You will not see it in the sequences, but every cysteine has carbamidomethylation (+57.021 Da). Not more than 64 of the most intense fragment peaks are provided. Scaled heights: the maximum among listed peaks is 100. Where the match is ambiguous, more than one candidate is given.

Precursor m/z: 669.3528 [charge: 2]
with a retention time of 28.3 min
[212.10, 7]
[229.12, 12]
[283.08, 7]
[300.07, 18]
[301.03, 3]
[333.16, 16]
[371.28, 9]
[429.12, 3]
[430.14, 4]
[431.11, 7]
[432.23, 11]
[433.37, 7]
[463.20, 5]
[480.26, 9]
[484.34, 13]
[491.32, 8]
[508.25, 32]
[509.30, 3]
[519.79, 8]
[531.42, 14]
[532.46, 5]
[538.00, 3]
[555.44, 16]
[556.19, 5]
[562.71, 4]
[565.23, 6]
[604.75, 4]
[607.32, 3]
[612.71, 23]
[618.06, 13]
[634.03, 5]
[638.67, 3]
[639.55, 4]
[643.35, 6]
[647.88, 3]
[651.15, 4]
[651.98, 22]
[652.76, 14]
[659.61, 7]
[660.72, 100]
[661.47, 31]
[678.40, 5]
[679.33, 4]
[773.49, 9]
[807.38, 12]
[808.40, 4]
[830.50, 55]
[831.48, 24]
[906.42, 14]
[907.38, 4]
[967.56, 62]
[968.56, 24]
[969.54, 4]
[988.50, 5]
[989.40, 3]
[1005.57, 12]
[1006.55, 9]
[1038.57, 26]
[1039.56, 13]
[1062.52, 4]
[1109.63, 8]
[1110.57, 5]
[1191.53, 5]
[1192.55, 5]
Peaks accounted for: 212.10 -> b2-NH3, 229.12 -> b2, 283.08 -> b3-NH3, 300.07 -> b3, 333.16 -> y3, 371.28 -> b4, 432.23 -> y4, 480.26 -> a5, 484.34 -> y9++, 491.32 -> b5-NH3, 508.25 -> b5, 509.30 -> b5 isotope, 519.79 -> y10++, 531.42 -> y5, 532.46 -> y5 isotope, 555.44 -> y11++, 565.23 -> b6, 643.35 -> y6-NH3, 660.72 -> prec-H2O++, 678.40 -> b7, 773.49 -> y7, 807.38 -> b8, 808.40 -> b8 isotope, 830.50 -> y8, 831.48 -> y8 isotope, 906.42 -> b9, 907.38 -> b9 isotope, 967.56 -> y9, 968.56 -> y9 isotope, 988.50 -> b10-NH3, 989.40 -> b10-NH3 isotope, 1005.57 -> b10, 1006.55 -> b10 isotope, 1038.57 -> y10, 1039.56 -> y10 isotope, 1062.52 -> b11, 1109.63 -> y11, 1110.57 -> y11 isotope, 1191.53 -> b12
Interpretation: NNAAHGIEVVGEK
P(correct): 0.99
Modifications: none; Chemical formula: C56H92N18O20; Bonds covered: 11 of 12; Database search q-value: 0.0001

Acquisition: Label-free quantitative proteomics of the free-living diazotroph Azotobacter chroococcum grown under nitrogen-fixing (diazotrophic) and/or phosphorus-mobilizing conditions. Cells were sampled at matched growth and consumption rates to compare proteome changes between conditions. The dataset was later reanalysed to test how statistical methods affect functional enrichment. The sample: organism: Azotobacter chroococcum; strain: NCIMB 8003; material: cells. The protein sample was treated with trypsin for digestion. MS/MS on Orbitrap Fusion, fragmentation by CID. Low-resolution MS/MS; allow 0.5 m/z on fragment masses.